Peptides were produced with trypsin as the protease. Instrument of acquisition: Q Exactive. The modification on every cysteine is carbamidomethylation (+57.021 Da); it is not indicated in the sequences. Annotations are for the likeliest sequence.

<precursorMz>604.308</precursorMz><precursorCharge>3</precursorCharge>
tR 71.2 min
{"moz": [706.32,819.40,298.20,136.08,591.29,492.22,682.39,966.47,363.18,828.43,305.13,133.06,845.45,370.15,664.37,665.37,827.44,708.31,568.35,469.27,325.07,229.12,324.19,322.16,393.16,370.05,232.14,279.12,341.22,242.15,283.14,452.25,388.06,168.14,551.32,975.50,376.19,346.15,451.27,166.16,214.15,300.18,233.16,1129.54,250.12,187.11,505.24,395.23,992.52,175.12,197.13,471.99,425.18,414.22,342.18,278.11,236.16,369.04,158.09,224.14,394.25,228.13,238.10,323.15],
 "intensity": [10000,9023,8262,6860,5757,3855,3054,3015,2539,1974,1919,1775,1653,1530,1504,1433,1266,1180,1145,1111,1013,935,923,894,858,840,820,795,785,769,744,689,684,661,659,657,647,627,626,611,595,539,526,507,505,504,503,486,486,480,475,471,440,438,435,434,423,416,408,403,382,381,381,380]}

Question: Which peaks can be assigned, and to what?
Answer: 136.08: immonium Y; 158.09: y1-NH3+; 175.12: y1+; 214.15: a2+; 224.14: b2-H2O+; 228.13: internal-VAG; 229.12: internal-LD; 232.14: y2+; 238.10: y4-NH3++; 242.15: b2+; 250.12: internal-NY-CO; 278.11: internal-NY; 324.19: b3-NH3+; 341.22: b3+; 342.18: internal-AGVN; 346.15: y3-NH3+; 363.18: y3+; 376.19: internal-FLD; 394.25: b4-H2O+; 395.23: b4-NH3+; 425.18: internal-NYF; 451.27: b5-H2O+; 452.25: b5-NH3+; 469.27: b5+; 492.22: y4+; 551.32: b6-NH3+; 568.35: b6+; 591.29: y5+; 664.37: b7-H2O+; 682.39: b7+; 706.32: y6+; 819.40: y7+; 827.44: b8-H2O+; 828.43: b8-NH3+; 845.45: b8+; 966.47: y8+; 992.52: b9+; 1129.54: y9+

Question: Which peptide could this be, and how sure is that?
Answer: QLVAGVNYFLDVEMGR
ID confidence: secure

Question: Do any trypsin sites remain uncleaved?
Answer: No site was missed.

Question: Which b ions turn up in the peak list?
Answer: b2, b3, b5, b6, b7, b8 and b9.

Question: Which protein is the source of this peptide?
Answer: Cystatin-C (Cst3, P21460), residues 75 to 90.